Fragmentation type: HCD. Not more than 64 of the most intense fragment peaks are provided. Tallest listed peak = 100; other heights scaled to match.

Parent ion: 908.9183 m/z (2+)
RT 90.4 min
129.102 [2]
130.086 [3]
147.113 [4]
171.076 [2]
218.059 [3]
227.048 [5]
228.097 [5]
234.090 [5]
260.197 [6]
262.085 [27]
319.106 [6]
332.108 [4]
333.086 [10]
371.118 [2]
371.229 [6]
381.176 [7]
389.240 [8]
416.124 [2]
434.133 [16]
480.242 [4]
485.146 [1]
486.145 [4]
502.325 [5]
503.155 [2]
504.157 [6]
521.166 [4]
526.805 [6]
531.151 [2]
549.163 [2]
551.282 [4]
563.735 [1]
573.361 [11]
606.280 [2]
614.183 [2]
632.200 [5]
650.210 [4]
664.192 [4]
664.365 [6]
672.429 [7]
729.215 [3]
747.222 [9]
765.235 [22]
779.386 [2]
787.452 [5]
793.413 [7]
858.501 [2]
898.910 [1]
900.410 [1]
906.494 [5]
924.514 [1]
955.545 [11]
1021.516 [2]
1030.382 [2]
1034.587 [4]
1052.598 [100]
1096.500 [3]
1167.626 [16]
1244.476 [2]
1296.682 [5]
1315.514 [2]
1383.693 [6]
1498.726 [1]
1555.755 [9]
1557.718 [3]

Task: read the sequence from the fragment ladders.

With a charge of 2+, the precursor at m/z 908.9183 amounts to 1815.822 Da as a neutral molecule.

y ladder, starting at 19.018 for water plus a proton, read from the C-terminus:
y1 147.113: +128.095 = K
y2 260.197: +113.084 = L/I
y3 389.240: +129.043 = E
y4 502.325: +113.085 = L/I
y5 573.361: +71.036 = A
y6 672.429: +99.068 = V
y7 787.452: +115.023 = D
y8 858.501: +71.049 = A
y9 955.545: +97.044 = P
y10 1052.598: +97.053 = P
y11 1167.626: +115.028 = D
y12 1296.682: +129.056 = E
y14 1498.726: +202.044 = a gap, perhaps D + S
y15 1555.755: +57.029 = G
Last y -> MH+ (whole peptide): 261.07 = a gap, perhaps C(+57.02) + T, or M(+15.99) + N

Here is the b series, read from the N-terminus and starting from a proton (1.007):
b2 262.085: +261.078 = a gap, perhaps C(+57.02) + T, or M(+15.99) + N
b3 319.106: +57.021 = G
b4 434.133: +115.027 = D
b5 521.166: +87.033 = S
b6 650.210: +129.044 = E
b7 765.235: +115.025 = D
b ion 1030.382: +265.147 = a gap, perhaps H + K
b ion 1244.476: +214.094 = a gap, perhaps D + V
b ion 1315.514: +71.038 = A

Combined: [gap 261.078]GDSEDPPADVALELK. These steps give only the mass of each gap. Leu and Ile weigh the same, so both are written L.

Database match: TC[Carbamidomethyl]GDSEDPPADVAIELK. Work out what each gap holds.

261.078 Da is TC[Carbamidomethyl], whose residues add up to 261.078.
The whole peptide comes to 1815.820 Da, against 1815.822 measured.

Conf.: 0.99
Peaks accounted for: 129.10 [y1-H2O], 130.09 [y1-NH3], 147.11 [y1], 218.06 [internal C[Carbamidomethyl]G], 234.09 [a2], 260.20 [y2], 262.09 [b2], 319.11 [b3], 332.11 [internal DSE], 333.09 [internal C[Carbamidomethyl]GD], 371.23 [y3-H2O], 381.18 [internal DPPA], 389.24 [y3], 416.12 [b4-H2O], 434.13 [b4], 480.24 [internal PPADV], 502.33 [y4], 503.16 [b5-H2O], 521.17 [b5], 526.81 [y10++], 551.28 [internal PPADVA], 573.36 [y5], 632.20 [b6-H2O], 650.21 [b6], 672.43 [y6], 747.22 [b7-H2O], 765.24 [b7], 787.45 [y7], 858.50 [y8], 900.41 [parent-NH3++], 955.55 [y9], 1030.38 [b10], 1034.59 [y10-H2O], 1052.60 [y10], 1167.63 [y11], 1244.48 [b12], 1296.68 [y12], 1315.51 [b13], 1383.69 [y13], 1498.73 [y14], 1555.76 [y15]